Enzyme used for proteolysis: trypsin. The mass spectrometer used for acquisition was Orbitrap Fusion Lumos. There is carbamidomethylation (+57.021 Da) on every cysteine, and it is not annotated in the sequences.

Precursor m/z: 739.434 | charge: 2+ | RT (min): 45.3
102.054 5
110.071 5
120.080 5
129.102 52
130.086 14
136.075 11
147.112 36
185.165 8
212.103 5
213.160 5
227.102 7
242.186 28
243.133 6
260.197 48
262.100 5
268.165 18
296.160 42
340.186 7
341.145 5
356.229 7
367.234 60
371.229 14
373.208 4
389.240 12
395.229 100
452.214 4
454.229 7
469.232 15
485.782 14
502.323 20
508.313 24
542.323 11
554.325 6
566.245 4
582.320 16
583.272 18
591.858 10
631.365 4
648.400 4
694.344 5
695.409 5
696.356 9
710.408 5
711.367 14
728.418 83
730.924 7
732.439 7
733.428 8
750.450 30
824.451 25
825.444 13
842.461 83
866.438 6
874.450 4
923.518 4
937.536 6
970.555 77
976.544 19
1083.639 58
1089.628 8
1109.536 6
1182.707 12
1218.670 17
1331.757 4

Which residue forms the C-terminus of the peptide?
Lysine (K).

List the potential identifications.
[Gln->pyro-Glu]-QAIVLKNPELELK - 0.99

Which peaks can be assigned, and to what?
147.11 → y1
260.20 → y2
389.24 → y3
502.32 → y4
631.37 → y5
728.42 → y6
842.46 → y7
970.56 → y8
485.78 → y8++
1083.64 → y9
542.32 → y9++
1182.71 → y10
591.86 → y10++
648.40 → y11++
296.16 → b3
395.23 → b4
508.31 → b5
750.45 → b7
976.54 → b9
1089.63 → b10
1218.67 → b11
1331.76 → b12
129.10 → y1-H2O
130.09 → y1-NH3
242.19 → y2-H2O
371.23 → y3-H2O
710.41 → y6-H2O
824.45 → y7-H2O
732.44 → b7-H2O
733.43 → b7-NH3
268.17 → a3
367.23 → a4
730.92 → p-NH3++
185.17 → int. IV-CO
212.10 → int. NP
213.16 → int. IV
227.10 → int. PE
243.13 → int. EL
340.19 → int. PEL
341.15 → int. NPE
356.23 → int. LKN
454.23 → int. NPEL
469.23 → int. PELE
102.05 → immonium E

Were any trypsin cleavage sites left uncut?
1: after K6.

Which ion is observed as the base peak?
mz=395.229; ion=b4; description=the first 4 residues (QAIV), charge 1+

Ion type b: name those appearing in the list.
b3, b4, b5, b7, b9, b10, b11 and b12.